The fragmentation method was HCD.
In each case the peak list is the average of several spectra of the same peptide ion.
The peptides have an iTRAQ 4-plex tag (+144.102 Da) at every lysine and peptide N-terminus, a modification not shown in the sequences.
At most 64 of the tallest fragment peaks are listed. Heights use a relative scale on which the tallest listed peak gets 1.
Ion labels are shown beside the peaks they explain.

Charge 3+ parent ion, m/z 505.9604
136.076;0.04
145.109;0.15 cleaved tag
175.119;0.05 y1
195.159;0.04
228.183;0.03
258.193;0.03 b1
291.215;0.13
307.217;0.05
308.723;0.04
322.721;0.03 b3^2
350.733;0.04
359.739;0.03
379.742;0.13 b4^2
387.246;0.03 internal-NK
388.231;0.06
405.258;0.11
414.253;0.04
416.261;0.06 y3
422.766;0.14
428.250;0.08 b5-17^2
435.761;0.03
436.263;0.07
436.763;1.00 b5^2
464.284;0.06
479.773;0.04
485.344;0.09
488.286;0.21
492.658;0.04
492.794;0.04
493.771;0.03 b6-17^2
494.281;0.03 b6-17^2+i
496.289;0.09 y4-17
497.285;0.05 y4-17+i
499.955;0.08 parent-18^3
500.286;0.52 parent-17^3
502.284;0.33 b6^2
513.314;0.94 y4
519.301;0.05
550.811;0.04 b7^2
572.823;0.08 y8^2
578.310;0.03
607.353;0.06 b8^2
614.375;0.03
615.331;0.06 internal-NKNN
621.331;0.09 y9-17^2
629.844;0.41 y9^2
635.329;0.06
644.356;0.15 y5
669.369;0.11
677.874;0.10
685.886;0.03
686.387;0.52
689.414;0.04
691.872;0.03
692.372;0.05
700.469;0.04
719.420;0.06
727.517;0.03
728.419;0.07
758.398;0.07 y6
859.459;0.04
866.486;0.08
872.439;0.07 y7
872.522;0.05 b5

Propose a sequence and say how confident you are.
INKNNMPLQR (secure, 99%)

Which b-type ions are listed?
b1, b3, b4, b5, b6, b7 and b8.

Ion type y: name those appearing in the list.
y1, y3, y4, y5, y6, y7, y8 and y9.

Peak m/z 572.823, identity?
Ion: y8^2. m/z: 572.823. Corresponds to the last 8 residues (KNNMPLQR), charge 2+.